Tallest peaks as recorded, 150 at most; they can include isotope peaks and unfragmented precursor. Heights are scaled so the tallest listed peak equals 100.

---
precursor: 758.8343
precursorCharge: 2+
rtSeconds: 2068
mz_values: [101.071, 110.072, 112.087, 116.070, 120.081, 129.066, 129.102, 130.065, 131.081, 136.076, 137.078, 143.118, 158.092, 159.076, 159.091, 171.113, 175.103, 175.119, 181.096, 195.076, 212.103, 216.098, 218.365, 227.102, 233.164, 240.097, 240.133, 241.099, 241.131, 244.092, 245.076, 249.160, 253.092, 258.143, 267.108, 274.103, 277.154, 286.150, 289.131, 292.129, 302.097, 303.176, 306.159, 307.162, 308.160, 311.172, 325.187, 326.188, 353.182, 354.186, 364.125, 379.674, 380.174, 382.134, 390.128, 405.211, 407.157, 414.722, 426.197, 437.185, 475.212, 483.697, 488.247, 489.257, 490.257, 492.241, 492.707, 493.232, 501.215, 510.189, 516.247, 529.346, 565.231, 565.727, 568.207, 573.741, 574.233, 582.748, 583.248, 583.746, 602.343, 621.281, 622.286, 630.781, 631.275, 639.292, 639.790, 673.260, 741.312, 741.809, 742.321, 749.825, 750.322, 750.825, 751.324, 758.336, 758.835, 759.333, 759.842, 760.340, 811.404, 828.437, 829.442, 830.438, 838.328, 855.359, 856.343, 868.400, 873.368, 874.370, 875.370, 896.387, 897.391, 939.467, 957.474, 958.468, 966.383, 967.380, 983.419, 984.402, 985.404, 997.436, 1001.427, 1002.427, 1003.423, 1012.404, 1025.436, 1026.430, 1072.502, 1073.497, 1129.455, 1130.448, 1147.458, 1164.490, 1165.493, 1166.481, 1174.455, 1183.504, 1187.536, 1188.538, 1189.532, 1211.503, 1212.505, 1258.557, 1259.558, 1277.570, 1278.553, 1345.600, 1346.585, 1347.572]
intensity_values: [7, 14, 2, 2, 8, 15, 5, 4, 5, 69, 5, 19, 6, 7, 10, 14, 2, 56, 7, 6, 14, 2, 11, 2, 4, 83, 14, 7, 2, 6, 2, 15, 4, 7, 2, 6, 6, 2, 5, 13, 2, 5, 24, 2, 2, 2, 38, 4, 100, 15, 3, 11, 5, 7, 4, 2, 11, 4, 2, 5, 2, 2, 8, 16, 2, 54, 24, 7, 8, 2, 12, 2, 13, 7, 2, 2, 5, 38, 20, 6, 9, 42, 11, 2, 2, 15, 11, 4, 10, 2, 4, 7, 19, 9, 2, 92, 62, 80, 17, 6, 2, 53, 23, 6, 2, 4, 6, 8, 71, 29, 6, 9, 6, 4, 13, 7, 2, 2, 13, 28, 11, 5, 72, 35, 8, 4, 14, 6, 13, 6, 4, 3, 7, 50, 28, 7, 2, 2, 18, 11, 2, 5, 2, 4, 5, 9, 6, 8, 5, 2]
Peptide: (pyro)-QQLYQDHEWMR (near certain, 99%)
Modifications: cyclisation to pyroglutamate on the N-terminus
Chemical formula: C67H93N19O20S
Mass error: -1.6 ppm
Matched intensity: 73%
Bonds covered: 9 of 10
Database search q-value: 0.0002
Observed mass: 1515.654 Da
Order not fixed by the main ion series: Q1-Q2
Interpreted peaks: 101.071 = Q immonium, 110.072 = H immonium, 112.087 = R-NH3 immonium, 136.076 = Y immonium, 137.078 = Y immonium isotope, 158.092 = y1-NH3, 159.091 = W immonium, 175.119 = y1, 212.103 = a2, 216.098 = int. QD-CO, 240.097 = b2, 241.099 = b2 isotope, 244.092 = int. QD, 249.160 = int. LY-CO, 253.092 = int. DH, 267.108 = int. HE, 277.154 = int. LY, 289.131 = y2-NH3, 292.129 = int. YQ, 306.159 = y2, 307.162 = y2 isotope, 325.187 = a3, 326.188 = a3 isotope, 353.182 = b3, 354.186 = b3 isotope, 364.125 = int. DHE-H2O, 379.674 = y5++, 380.174 = y5++ isotope, 382.134 = int. DHE, 405.211 = int. QLY, 407.157 = int. YQD, 437.185 = y6++, 475.212 = y3-NH3, 488.247 = a4, 492.241 = y3, 492.707 = y7-NH3++, 501.215 = y7++, 516.247 = b4, 573.741 = y8-H2O++, 574.233 = y8-NH3++, 582.748 = y8++, 583.248 = y8++ isotope, 583.746 = y8++ 2nd isotope, 621.281 = y4, 622.286 = y4 isotope, 630.781 = y9-NH3++, 639.292 = y9++, 639.790 = y9++ isotope, 741.312 = b6-H2O, 742.321 = b6-H2O isotope, 749.825 = precursor-H2O++, 750.322 = precursor-NH3++, 750.825 = precursor-NH3++ isotope, 751.324 = precursor-NH3++ 2nd isotope, 758.835 = precursor++, 759.333 = precursor++ isotope, 759.842 = precursor++ 2nd isotope, 760.340 = precursor++ 3rd isotope, 855.359 = y6-H2O, 856.343 = y6-NH3, 868.400 = a7, 873.368 = y6, 874.370 = y6 isotope, 875.370 = y6 2nd isotope, 896.387 = b7, 897.391 = b7 isotope, 983.419 = y7-H2O, 984.402 = y7-NH3, 985.404 = y7-NH3 isotope, 997.436 = a8, 1001.427 = y7, 1002.427 = y7 isotope, 1003.423 = y7 2nd isotope, 1025.436 = b8, 1147.458 = y8-NH3, 1164.490 = y8, 1165.493 = y8 isotope, 1211.503 = b9, 1212.505 = b9 isotope, 1259.558 = y9-H2O, 1277.570 = y9
Another precursor seems to contribute: GLSADDEPEIWQR, charge 2, m/z 758.36; its peaks: 171.113 = b2, 258.143 = b3, 303.176 = y2, 489.257 = y3, 602.343 = y4, 828.437 = y6, 957.474 = y7, 1072.502 = y8, 1187.536 = y9, 1345.600 = y11

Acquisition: Digestion was done with trypsin. Mass spectrometer used: Q Exactive.